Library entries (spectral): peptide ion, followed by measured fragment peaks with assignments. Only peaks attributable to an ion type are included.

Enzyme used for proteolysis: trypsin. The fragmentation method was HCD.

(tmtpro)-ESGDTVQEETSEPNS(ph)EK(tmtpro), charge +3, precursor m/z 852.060
101.070 60 Q immonium
102.054 185 E immonium
199.070 66 int(DT-H2O)
212.102 186 int(PN)
213.086 107 int(ET-H2O)
217.080 101 int(DT)
228.133 68 int(VQ)
231.096 55 int(ET)
241.080 222 int(EE-H2O)
258.107 214 int(QE)
259.091 169 int(EE)
305.212 203 whole tag
369.139 68 int(QEE-H2O)
382.216 152 y4-H3PO4++
387.149 75 int(QEE)
430.741 580 y5-H3PO4++
434.255 208 b1+
451.317 1000 y1+
470.722 60 y5-H2O++
471.215 113 y5-NH3++
479.729 812 y5++
562.350 88 y2-H2O+
578.309 96 b3+
580.360 296 y2+
649.381 401 y3-H3PO4+
693.333 397 b4+
747.356 90 y3+
763.424 202 y4-H3PO4+
776.370 288 b5-H2O+
794.380 678 b5+
860.475 766 y5-H3PO4+
865.453 158 a6+
875.437 168 b6-H2O+
893.448 879 b6+
958.451 353 y5+
1021.506 388 b7+
1076.550 70 y7-H3PO4+
1122.560 59 a8+
1150.545 130 b8+
1174.524 51 y7+
1279.588 193 b9+
1380.643 57 b10+
1568.708 51 a12+
1578.699 85 b12-H2O+
1596.712 171 b12+
Match probability: 99%